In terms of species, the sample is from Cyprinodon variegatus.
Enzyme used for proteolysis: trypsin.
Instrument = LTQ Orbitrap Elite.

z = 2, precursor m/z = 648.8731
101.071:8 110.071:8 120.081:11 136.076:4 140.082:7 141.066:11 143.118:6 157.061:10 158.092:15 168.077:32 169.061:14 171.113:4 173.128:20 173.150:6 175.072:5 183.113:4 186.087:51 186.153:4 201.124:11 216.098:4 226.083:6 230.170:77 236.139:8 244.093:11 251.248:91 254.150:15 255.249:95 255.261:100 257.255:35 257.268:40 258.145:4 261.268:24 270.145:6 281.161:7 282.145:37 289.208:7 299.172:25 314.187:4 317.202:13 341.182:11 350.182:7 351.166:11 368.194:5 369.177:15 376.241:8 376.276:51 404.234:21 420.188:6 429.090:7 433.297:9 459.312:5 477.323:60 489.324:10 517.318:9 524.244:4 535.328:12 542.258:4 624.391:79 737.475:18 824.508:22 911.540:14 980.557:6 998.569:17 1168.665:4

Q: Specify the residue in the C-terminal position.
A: That is lysine (K).

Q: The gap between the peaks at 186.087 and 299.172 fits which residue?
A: gap=113.085; residue=leucine or isoleucine (L/I); residue mass=113.084

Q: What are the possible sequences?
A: QGLSSSIFTK[+229.1629], high

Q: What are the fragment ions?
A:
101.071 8 a(1)
110.071 8 ?
120.081 11 imm F
136.076 4 ?
140.082 7 ?
141.066 11 ?
143.118 6 ?
157.061 10 ?
158.092 15 a(2)
168.077 32 b(2)-H2O
169.061 14 b(2)-NH3
171.113 4 ?
173.128 20 ?
173.150 6 ?
175.072 5 ?
183.113 4 ?
186.087 51 b(2)
186.153 4 ?
201.124 11 ?
216.098 4 ?
226.083 6 ?
230.170 77 whole tag
236.139 8 ?
244.093 11 ?
251.248 91 ?
254.150 15 ?
255.249 95 ?
255.261 100 ?
257.255 35 ?
257.268 40 ?
258.145 4 int(GLS)
261.268 24 ?
270.145 6 ?
281.161 7 b(3)-H2O
282.145 37 b(3)-NH3
289.208 7 ?
299.172 25 b(3)
314.187 4 ?
317.202 13 ?
341.182 11 ?
350.182 7 ?
351.166 11 ?
368.194 5 b(4)-H2O
369.177 15 b(4)-NH3
376.241 8 ?
376.276 51 y(1)
404.234 21 ?
420.188 6 ?
429.090 7 ?
433.297 9 ?
459.312 5 y(2)-H2O
477.323 60 y(2)
489.324 10 ?
517.318 9 ?
524.244 4 ?
535.328 12 ?
542.258 4 b(6)-H2O
624.391 79 y(3)
737.475 18 y(4)
824.508 22 y(5)
911.540 14 y(6)
980.557 6 y(7)-H2O
998.569 17 y(7)
1168.665 4 ?

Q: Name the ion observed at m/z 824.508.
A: m/z 824.508, ion y(5), the last 5 residues (SIFTK), charge 1+.